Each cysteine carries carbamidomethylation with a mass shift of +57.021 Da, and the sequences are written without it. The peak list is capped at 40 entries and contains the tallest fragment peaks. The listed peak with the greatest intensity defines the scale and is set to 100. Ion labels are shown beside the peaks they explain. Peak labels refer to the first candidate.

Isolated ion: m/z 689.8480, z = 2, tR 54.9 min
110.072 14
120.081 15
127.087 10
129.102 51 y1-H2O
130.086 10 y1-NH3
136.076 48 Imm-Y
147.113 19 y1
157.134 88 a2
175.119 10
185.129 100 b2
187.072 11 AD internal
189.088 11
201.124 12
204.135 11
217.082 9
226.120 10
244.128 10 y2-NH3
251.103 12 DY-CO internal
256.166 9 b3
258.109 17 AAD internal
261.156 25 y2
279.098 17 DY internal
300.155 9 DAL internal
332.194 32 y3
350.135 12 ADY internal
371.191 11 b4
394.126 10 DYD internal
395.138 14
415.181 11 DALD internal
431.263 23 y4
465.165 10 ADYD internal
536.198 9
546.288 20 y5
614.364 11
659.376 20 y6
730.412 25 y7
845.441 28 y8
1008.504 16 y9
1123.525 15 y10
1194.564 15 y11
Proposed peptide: LAADYDALDVANK (0.99)
Error: +2.8 ppm
Matched intensity: 83%
Bond coverage: 11 of 12
Protein match: Large ribosomal subunit protein uL23 N-terminal domain-containing protein (DPMN_178957, A0A9D4EG16)
Protein positions: 154-166
Stretches of unproven order: L1-A2

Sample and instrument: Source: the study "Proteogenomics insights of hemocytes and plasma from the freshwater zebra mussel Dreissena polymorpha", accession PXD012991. Sample source (organism): Dreissena polymorpha. Proteins run briefly into SDS-PAGE, excised as a single band, trypsin digested; peptides analysed by LC-MS/MS on a Q Exactive HF. Digestion protease: trypsin.